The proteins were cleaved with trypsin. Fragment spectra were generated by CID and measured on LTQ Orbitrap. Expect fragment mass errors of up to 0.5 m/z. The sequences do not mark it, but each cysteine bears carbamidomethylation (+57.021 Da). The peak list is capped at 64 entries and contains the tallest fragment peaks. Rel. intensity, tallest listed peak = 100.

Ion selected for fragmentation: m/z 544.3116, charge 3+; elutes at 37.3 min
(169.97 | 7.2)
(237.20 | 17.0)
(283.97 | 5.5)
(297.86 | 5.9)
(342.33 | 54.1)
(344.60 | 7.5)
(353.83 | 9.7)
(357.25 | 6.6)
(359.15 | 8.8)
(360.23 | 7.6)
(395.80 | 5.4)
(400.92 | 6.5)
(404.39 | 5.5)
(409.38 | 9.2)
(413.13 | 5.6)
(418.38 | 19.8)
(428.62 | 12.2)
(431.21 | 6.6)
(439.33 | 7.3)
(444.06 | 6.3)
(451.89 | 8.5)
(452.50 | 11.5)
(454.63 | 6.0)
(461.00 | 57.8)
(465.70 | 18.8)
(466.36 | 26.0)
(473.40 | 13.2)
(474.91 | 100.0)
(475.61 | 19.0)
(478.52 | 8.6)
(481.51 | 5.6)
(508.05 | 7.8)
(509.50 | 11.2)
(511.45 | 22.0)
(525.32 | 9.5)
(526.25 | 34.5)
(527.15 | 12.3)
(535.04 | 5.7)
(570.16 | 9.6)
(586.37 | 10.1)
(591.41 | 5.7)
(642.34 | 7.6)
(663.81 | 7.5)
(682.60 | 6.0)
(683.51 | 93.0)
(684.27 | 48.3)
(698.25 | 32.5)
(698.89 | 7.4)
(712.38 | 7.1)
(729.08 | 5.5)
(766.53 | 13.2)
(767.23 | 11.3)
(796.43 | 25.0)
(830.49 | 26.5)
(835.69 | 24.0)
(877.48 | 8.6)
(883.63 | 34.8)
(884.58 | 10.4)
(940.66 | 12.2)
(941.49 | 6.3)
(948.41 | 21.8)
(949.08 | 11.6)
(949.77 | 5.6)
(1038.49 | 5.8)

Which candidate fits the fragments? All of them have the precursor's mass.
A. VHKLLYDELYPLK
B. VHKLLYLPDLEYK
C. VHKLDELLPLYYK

C
b and y ions matched in the spectrum: 8 for A, 7 for B and 14 for C.

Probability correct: 99%
Matched peaks:
| m/z | ion |
|---|---|
| 474.91 | b8++ |
| 683.51 | y5 |
| 342.33 | y5++ |
| 698.25 | y11++ |
| 796.43 | y6 |
| 835.69 | b7 |
| 418.38 | b7++ |
| 237.20 | b2 |
| 766.53 | y12++ |
| 473.40 | y3 |
| 586.37 | y4 |
| 409.38 | b7-H2O++ |
| 478.52 | b4 |
| 1038.49 | y8 |